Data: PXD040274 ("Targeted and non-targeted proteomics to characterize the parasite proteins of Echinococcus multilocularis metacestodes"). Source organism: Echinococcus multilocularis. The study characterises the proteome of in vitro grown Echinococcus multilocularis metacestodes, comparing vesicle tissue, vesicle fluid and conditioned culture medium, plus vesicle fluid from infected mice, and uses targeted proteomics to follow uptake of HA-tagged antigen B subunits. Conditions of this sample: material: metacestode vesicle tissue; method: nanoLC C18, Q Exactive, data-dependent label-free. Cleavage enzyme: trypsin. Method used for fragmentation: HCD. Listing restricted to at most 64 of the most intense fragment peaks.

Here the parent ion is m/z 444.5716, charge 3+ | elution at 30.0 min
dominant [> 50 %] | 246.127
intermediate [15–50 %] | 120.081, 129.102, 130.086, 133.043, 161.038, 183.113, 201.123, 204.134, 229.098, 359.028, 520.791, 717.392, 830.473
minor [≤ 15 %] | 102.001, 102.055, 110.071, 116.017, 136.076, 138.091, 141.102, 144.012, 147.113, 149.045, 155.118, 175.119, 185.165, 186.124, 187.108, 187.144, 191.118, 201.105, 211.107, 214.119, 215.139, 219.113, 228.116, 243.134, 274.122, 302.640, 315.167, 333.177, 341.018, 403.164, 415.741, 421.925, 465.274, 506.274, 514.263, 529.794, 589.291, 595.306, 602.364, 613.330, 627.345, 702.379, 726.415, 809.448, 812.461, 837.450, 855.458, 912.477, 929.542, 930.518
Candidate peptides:
#1 C[Carbamidomethyl]IEVLDRIEGK [very high, 99%]
Mods: carbamidomethylation on C1; Chemical formula: C56H98N16O19S; Calculated monoisotopic mass: 1330.6915 Da; Mass error: +1.1 ppm; Explained intensity: 51%; Backbone bonds with an ion: 8 of 10; Protein match: Heat shock protein 60 (EmuJ_001190900, A0A068XUP7); Taxon: Echinococcus multilocularis; Measured neutral mass: 1330.693 Da; Order not fixed by the main ion series: C1-I2, R7-I8
Fragment matches:
  246.13 a2
  129.10 y1-18
  830.47 y7
  204.13 y2
  133.04 a1
  717.39 y6
  520.79 y9-18^2
  130.09 y1-17
  147.11 y1
  415.74 y7^2
  102.06 Imm-E
  465.27 y8^2
  186.12 y2-18
  602.36 y5
  215.14 int IE-28
  243.13 int IE
  929.54 y8
  529.79 y9^2
  274.12 b2
  315.17 y3-18
  187.11 y2-17
  812.46 y7-18
  514.26 int DRIE
  403.16 b3
  333.18 y3